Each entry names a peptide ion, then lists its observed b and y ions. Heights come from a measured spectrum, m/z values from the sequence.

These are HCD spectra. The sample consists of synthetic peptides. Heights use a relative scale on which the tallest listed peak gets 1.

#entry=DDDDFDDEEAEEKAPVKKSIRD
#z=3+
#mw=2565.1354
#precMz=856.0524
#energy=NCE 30
m/z intensité attribution
231.0612 0.690 b2
346.0881 0.400 b3
461.1151 0.530 b4
471.7902 0.200 y8(2+)
490.2620 0.150 y4
507.3087 0.110 y9(2+)
571.3562 0.050 y10(2+)
608.1835 0.120 b5
618.3569 0.130 y5
635.8775 0.140 y11(2+)
700.3988 0.120 y12(2+)
723.2104 0.060 b6
735.9174 0.340 y13(2+)
746.4519 0.120 y6
800.4387 0.310 y14(2+)
864.9600 0.440 y15(2+)
922.4734 0.760 y16(2+)
942.5731 0.470 y8
967.2800 0.040 b8
979.9869 1.000 y17(2+)
1013.6102 0.240 y9
1053.5211 0.580 y18(2+)
1111.0345 0.270 y19(2+)
1141.7052 0.080 y10
1168.5481 0.280 y20(2+)
1270.7478 0.050 y11
$$$$

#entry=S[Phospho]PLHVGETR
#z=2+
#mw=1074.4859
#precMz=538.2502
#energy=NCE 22
m/z intensité attribution
175.1190 0.030 y1
276.1666 0.450 y2
349.6826 0.940 y6(2+)
378.1425 0.180 b3
406.2247 0.490 y7(2+)
454.7511 0.930 y8(2+)
462.2307 0.340 y4
515.2014 0.170 b4
561.2991 0.390 y5
614.2698 0.100 b5
698.3580 1.000 y6
800.3339 0.330 b7
811.4421 0.040 y7
$$$$

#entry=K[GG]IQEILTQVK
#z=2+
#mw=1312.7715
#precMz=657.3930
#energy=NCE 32
m/z intensité attribution
147.1128 0.130 y1
246.1812 0.150 y2
356.2292 0.310 b2
374.2398 0.120 y3
420.2529 0.010 b6(2+)
470.7767 0.050 b7(2+)
475.2875 0.310 y4
484.2878 0.180 b3
584.3402 0.010 b9(2+)
588.3715 0.340 y5
613.3304 0.070 b4
701.4556 0.230 y6
726.4145 0.130 b5
830.4982 0.330 y7
839.4985 0.100 b6
940.5462 0.150 b7
958.5568 1.000 y8
1068.6047 0.050 b8
1071.6409 0.210 y9
1167.6732 0.030 b9
$$$$

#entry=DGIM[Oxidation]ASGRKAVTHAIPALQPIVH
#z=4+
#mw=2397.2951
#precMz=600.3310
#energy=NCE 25
m/z intensité attribution
156.0768 0.130 y1
233.1446 0.050 y4(2+)
255.1452 0.050 y2
286.1397 0.020 b3
353.7159 0.020 y6(2+)
433.1751 0.010 b4
437.7609 1.000 y8(2+)
447.5628 0.060 b13(3+)
465.2820 0.300 y4
471.2419 0.310 b14(3+)
494.3029 0.030 y9(2+)
508.9366 0.340 b15(3+)
541.2875 0.030 b16(3+)
564.9665 0.100 b17(3+)
593.3406 0.050 y5
602.6612 0.050 b18(3+)
645.3474 0.100 b19(3+)
656.0497 0.010 y19(3+)
670.8406 0.050 b13(2+)
705.0615 0.060 y20(3+)
706.3592 0.290 b14(2+)
762.9012 0.770 b15(2+)
777.4617 0.040 y7
846.9462 0.100 b17(2+)
874.5145 0.350 y8
903.4882 0.100 b18(2+)
967.5175 0.040 b19(2+)
$$$$

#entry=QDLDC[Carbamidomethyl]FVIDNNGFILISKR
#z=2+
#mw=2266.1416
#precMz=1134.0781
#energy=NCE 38
m/z intensité attribution
175.1190 0.770 y1
244.0928 0.610 b2
303.2139 0.070 y2
357.1768 0.190 b3
390.2459 0.830 y3
472.2038 0.430 b4
503.3300 0.360 y4
616.4141 0.510 y5
632.2344 0.070 b5
729.4981 0.210 y6
779.3029 0.060 b6
876.5665 0.080 y7
933.5880 0.330 y8
1047.6310 0.190 y9
1161.6738 0.960 y10
1276.7008 1.000 y11
1389.7849 0.960 y12
1488.8533 0.380 y13
1635.9218 0.080 y14
$$$$